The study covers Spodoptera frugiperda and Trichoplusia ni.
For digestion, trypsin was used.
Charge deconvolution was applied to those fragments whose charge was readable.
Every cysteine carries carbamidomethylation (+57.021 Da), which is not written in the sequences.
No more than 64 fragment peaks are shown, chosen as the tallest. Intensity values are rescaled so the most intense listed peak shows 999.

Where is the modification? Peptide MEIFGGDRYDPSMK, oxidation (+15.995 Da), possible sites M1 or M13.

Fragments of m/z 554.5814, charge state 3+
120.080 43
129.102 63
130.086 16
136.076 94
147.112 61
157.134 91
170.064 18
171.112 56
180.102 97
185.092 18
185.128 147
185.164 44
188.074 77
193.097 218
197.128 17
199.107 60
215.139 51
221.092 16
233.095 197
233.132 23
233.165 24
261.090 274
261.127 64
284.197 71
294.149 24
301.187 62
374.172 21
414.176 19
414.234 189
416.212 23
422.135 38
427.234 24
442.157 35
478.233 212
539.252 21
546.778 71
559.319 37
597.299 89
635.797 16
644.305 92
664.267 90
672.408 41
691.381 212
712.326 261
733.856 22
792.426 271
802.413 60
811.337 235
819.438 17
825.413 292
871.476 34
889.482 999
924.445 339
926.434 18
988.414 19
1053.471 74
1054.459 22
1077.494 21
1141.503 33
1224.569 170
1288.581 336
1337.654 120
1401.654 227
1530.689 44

The ion evidence from b2 at 261.090, y11 at 1288.581 and y12 at 1401.654 matches a modified M13 and not a modification on M1. Answer: M13 (MEIFGGDRYDPSM[+15.9949]K).

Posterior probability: 99%
Matched peaks: 120.080 = immonium F, 129.102 = y1-H2O, 130.086 = y1-NH3, 136.076 = immonium Y, 147.112 = y1, 233.095 = a2, 261.090 = b2, 294.149 = y2, 374.172 = b3, 414.234 = y4-CH4SO, 478.233 = y4, 1077.494 = y10-CH4SO, 1141.503 = y10, 1224.569 = y11-CH4SO, 1288.581 = y11, 1337.654 = y12-CH4SO, 1401.654 = y12, 1530.689 = y13